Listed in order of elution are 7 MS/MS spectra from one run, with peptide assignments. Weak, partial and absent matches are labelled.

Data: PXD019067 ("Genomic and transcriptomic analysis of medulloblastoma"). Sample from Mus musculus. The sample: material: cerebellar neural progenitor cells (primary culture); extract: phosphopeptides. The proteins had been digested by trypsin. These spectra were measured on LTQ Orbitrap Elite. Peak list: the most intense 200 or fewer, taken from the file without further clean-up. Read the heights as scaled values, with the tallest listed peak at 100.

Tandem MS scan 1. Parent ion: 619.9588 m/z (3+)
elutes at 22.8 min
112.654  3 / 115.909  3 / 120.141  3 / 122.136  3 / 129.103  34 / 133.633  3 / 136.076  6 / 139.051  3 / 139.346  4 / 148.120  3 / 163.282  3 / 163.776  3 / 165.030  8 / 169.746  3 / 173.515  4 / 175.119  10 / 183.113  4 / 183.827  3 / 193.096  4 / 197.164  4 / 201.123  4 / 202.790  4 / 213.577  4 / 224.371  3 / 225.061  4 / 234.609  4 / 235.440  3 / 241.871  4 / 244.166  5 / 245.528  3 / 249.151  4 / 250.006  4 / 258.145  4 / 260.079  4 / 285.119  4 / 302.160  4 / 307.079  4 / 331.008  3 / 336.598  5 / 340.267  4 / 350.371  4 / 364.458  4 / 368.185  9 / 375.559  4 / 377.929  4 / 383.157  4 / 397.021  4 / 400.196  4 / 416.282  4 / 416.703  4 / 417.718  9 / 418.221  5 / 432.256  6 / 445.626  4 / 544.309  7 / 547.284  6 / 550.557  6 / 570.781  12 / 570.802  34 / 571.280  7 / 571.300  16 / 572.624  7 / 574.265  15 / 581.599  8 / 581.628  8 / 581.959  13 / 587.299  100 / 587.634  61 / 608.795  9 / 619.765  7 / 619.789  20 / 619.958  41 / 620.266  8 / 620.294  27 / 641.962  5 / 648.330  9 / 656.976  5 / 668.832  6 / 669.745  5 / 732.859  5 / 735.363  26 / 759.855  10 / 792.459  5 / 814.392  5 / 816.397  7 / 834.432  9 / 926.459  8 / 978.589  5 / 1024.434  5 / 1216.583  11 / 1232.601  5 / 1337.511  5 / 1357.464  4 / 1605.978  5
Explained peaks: 175.119 y1+, 432.256 y3+, 547.284 y4+, 648.330 y5+, 735.363 y6+, 368.185 y6++, 834.432 y7+, 417.718 y7++, 544.309 b5+, 1024.434 b9+, 1216.583 y11-H3PO4+, 608.795 y11-H3PO4++, 759.855 y14-H3PO4++, 816.397 y15-H3PO4++, 926.459 b9-H3PO4+, 587.299 p-H3PO4+++, 619.958 p+++, 418.221 y7++ M+1, 587.634 p-H3PO4+++ M+1, 620.294 p+++ M+1
Possible sequences:
* KLSSQPS[+79.9663]TDVSTDKER (75%)
* KLSSQPST[+79.9663]DVSTDKER (20%)
The doubt is over which residue is modified.
Protein match: Biorientation of chromosomes in cell division protein 1-like 1 (Bod1l, E9Q6J5)
Neutral mass: 1856.855 Da

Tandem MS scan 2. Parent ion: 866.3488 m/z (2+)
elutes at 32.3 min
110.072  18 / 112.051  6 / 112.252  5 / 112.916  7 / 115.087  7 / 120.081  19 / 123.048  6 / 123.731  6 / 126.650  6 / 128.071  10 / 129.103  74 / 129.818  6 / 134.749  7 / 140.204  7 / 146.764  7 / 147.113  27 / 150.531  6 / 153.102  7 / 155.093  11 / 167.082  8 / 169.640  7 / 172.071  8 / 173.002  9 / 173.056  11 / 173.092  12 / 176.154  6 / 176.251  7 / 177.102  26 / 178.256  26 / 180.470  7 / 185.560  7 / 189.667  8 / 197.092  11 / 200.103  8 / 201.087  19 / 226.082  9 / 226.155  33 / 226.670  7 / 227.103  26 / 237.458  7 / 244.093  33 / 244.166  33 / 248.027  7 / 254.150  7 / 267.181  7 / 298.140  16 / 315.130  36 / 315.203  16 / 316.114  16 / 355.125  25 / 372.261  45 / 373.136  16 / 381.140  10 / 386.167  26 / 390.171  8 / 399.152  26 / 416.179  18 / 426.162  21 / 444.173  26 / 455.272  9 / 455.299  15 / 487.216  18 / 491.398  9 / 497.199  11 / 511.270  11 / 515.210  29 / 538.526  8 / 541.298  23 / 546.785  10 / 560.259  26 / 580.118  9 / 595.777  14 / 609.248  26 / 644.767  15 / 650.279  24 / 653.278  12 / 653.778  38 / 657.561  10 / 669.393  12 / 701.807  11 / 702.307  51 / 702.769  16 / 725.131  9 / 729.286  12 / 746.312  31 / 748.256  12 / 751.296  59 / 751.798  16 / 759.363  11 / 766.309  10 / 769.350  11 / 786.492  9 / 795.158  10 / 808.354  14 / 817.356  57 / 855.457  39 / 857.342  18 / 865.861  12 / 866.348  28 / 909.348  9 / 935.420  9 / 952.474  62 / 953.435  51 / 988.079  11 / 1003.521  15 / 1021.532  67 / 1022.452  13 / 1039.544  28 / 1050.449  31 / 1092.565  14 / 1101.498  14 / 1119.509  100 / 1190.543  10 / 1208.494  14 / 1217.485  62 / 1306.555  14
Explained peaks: 147.113 y1+, 372.261 y3+, 769.350 y6+, 953.435 y8+, 1217.485 y10+, 609.248 y10++, 644.767 y11++, 766.309 y14++, 201.087 b2+, 316.114 b3+, 373.136 b4+, 444.173 b5+, 515.210 b6+, 129.103 y1-H2O+, 455.299 y4-H3PO4+, 855.457 y8-H3PO4+, 935.420 y8-H2O+, 1022.452 y9-H3PO4+, 1119.509 y10-H3PO4+, 560.259 y10-H3PO4++, 1190.543 y11-H3PO4+, 595.777 y11-H3PO4++, 355.125 b4-H2O+, 426.162 b5-H2O+, 497.199 b6-H2O+, 173.092 a2+, 416.179 a5+, 487.216 a6+, 817.356 p-H3PO4++, 857.342 p-H2O++, 866.348 p++, 200.103 internal GAA, 244.093 internal DGA, 315.130 internal DGAA
Possible sequences:
* AEDGAAPS[+79.9663]PSSET[+79.9663]PKK (95%)
Protein match: Myristoylated alanine-rich C-kinase substrate (Marcks, P26645)
Neutral mass: 1730.683 Da

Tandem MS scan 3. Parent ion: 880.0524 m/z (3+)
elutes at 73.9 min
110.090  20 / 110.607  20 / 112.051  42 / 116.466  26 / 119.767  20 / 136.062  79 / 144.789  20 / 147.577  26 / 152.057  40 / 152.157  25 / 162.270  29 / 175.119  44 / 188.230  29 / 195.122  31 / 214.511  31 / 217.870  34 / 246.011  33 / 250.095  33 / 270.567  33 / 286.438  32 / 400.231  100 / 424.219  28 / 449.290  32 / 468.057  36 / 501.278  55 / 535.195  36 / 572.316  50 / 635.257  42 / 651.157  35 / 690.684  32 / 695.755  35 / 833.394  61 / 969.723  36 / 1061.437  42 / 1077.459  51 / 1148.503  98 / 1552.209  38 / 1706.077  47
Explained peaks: 175.119 y1+, 400.231 y3+, 501.278 y4+, 572.316 y5+, 833.394 y7+, 1077.459 y9+, 1148.503 y10+
Possible sequences:
* SGT[+79.9663]PPRPGSVTNMQADEC[+57.0215]TATPQR (40%)
* S[+79.9663]GTPPRPGSVTNMQADEC[+57.0215]TATPQR (25%)
* SGTPPRPGS[+79.9663]VTNMQADEC[+57.0215]TATPQR (15%)
* SGTPPRPGSVT[+79.9663]NMQADEC[+57.0215]TATPQR (5%)
The doubt is over which residue is modified.
Protein match: Serine/arginine repetitive matrix protein 2 (Srrm2, Q8BTI8)
Neutral mass: 2637.135 Da

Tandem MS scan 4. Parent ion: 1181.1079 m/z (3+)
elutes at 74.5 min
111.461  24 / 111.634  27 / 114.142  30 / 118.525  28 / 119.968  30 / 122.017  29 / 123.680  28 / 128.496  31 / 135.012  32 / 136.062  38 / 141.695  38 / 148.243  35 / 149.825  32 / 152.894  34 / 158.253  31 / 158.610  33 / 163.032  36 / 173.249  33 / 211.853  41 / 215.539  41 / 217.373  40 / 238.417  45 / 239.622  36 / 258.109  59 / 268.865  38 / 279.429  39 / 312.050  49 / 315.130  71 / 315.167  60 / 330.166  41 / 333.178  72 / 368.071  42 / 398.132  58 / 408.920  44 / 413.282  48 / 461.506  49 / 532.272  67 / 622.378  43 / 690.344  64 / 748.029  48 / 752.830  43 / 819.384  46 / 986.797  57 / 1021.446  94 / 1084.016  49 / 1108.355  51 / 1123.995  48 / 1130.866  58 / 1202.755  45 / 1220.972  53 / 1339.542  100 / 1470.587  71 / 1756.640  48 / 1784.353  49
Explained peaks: 333.178 y3+, 532.272 y5+, 690.344 y7+, 819.384 y8+, 1021.446 y10+, 1339.542 y13+, 1470.587 y14+, 315.167 y3-H2O+, 398.132 b5-H2O+, 315.130 internal EQG
Possible sequences:
* EGGGDSSASS[+79.9663]PTEEEQEQGEMSAC[+57.0215]SDEGTAQEGK (35%)
* EGGGDSSAS[+79.9663]SPTEEEQEQGEMSAC[+57.0215]SDEGTAQEGK (10%)
* EGGGDSS[+79.9663]ASSPTEEEQEQGEMSAC[+57.0215]SDEGTAQEGK (5%)
* other (50%)
The doubt is over which residue is modified.
Neutral mass: 3540.302 Da

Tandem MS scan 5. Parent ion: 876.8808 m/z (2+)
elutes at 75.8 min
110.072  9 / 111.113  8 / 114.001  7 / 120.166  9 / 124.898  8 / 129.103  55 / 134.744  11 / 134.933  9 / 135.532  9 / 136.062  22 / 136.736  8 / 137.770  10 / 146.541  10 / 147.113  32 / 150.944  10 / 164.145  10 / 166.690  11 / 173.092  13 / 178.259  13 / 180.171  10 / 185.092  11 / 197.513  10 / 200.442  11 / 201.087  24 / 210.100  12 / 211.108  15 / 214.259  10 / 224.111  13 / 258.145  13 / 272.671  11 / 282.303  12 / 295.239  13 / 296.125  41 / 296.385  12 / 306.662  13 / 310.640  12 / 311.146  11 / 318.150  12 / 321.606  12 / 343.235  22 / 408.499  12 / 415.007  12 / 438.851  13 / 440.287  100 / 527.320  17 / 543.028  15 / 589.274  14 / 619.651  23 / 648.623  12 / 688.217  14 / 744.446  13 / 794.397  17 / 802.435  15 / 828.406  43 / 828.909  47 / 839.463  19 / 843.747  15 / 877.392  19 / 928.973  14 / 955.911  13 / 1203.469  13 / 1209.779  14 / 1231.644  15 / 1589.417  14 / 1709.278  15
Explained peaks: 147.113 y1+, 343.235 y3+, 440.287 y4+, 527.320 y5+, 839.463 y8+, 201.087 b2+, 129.103 y1-H2O+, 173.092 a2+, 318.150 internal LGM[+15.9949]
Possible sequences:
* AELGM[+15.9949]NDS[+79.9663]PSQSPPVK (90%)
Neutral mass: 1751.747 Da

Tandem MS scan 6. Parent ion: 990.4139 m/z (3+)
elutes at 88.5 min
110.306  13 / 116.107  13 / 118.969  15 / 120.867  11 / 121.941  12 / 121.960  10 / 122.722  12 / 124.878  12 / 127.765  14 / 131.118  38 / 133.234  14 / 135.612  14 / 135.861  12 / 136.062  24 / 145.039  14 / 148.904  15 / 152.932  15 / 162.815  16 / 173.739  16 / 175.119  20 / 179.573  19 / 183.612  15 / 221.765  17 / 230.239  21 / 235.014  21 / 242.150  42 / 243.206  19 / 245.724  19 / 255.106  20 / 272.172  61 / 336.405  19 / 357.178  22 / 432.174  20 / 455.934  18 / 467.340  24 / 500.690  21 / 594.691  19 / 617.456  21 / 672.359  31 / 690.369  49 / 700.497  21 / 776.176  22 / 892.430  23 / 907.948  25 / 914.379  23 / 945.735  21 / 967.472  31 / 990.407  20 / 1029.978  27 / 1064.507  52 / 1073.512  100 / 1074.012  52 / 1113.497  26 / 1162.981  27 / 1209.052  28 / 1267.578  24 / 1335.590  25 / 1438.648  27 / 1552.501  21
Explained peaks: 175.119 y1+, 272.172 y2+, 690.369 y6+, 242.150 b2+, 357.178 b3+, 672.359 y6-H2O+, 967.472 y18-H3PO4++, 1073.512 y20-H3PO4++, 1113.497 y20-H2O++, 990.407 p+++, 1074.012 y20-H3PO4++ M+1
Possible sequences:
* LQDS[+79.9663]SDPDTGSEEEVSSRLS[+79.9663]PPHSPR (25%)
* LQDSS[+79.9663]DPDTGSEEEVSSRLS[+79.9663]PPHSPR (20%)
* LQDS[+79.9663]SDPDTGSEEEVSSRLSPPHS[+79.9663]PR (10%)
* LQDSS[+79.9663]DPDTGSEEEVSSRLSPPHS[+79.9663]PR (5%)
* other (40%)
The doubt is over which residue is modified.
Neutral mass: 2968.220 Da

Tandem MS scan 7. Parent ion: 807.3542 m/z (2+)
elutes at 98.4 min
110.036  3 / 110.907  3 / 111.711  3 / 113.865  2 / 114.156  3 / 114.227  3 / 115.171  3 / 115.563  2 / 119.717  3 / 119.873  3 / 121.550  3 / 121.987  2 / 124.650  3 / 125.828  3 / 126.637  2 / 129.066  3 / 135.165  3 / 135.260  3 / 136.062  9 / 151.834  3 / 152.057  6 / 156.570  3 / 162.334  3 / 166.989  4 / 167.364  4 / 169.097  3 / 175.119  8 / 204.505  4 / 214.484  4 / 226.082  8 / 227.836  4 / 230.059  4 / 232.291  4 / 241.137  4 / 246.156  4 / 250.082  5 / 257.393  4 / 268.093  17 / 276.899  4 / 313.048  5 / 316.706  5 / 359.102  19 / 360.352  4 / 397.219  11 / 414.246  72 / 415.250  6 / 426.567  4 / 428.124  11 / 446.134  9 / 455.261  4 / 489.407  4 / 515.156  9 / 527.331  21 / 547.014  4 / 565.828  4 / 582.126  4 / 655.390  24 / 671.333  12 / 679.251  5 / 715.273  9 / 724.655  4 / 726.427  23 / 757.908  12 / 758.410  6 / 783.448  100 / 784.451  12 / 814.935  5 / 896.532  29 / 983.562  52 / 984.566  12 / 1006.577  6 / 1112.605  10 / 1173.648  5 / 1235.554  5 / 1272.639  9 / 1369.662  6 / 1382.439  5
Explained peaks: 175.119 y1+, 246.156 y2+, 414.246 y4+, 527.331 y5+, 655.390 y6+, 726.427 y7+, 783.448 y8+, 896.532 y9+, 983.562 y10+, 1112.605 y11+, 1272.639 y12+, 397.219 y4-NH3+, 671.333 y13-H3PO4++, 129.066 internal GA, 169.097 internal PA, 415.250 y4+ M+1, 784.451 y8+ M+1, 984.566 y10+ M+1
Possible sequences:
* SSS[+79.9663]C[+57.0215]ESLGAQLPAAR (70%)
* S[+79.9663]SSC[+57.0215]ESLGAQLPAAR (20%)
* SS[+79.9663]SC[+57.0215]ESLGAQLPAAR (10%)
The doubt is over which residue is modified.
Protein match: Phosphatidylinositol-3,5-bisphosphate 3-phosphatase MTMR2 (Mtmr2, Q9Z2D1)
Neutral mass: 1612.694 Da